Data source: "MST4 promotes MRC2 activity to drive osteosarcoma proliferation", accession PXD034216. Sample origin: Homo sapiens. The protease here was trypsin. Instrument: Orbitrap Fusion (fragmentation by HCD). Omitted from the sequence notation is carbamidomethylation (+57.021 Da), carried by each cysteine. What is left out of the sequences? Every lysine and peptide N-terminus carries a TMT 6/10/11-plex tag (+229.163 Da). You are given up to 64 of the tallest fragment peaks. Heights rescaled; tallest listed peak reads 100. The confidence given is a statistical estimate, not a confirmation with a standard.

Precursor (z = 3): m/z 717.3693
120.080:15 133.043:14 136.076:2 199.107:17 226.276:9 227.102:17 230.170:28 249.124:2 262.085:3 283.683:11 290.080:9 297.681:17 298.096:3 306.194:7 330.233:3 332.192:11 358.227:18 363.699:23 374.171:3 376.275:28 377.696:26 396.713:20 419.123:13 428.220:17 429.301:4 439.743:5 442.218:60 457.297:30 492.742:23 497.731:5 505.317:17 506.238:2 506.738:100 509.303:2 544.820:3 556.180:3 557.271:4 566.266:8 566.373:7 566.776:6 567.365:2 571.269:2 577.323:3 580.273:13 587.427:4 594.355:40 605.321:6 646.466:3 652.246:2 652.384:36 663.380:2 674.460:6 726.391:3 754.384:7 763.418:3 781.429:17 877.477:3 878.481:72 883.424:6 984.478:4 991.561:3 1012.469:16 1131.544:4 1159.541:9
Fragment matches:
mz,ion
376.275,y1 +K
505.317,y2 +E
652.384,y3 +F
781.429,y4 +E
878.481,y5 +P
439.743,y5²⁺
991.561,y6 +I
358.227,b1 +Q
457.297,b2 +V
594.355,b3 +H
297.681,b3²⁺
754.384,b4 +C
377.696,b4²⁺
883.424,b5 +E
442.218,b5²⁺
1012.469,b6 +E
506.738,b6²⁺
1159.541,b7 +F
580.273,b7²⁺
763.418,y4-H2O
577.323,b3-NH3
497.731,b6-H2O²⁺
571.269,b7-H2O²⁺
330.233,a1
429.301,a2
726.391,a4
984.478,a6
1131.544,a7
199.107,internal PE-CO
227.102,internal PE
262.085,internal CE-CO
290.080,internal CE
298.096,internal HC
374.171,internal PEF
419.123,internal CEE
556.180,internal HCEE
120.080,Imm-F
133.043,Imm-C(cam)
230.170,intact tag
ID: QVHCEEFIPEFEK
Confidence in the match: secure, 99%
Modified residues: only the fixed ones
Calculated monoisotopic mass: 2149.0920 Da
Bond coverage: 12 of 12
From protein: Tubulin--tyrosine ligase-like protein 12 (TTLL12, Q14166)
Protein positions: 525-537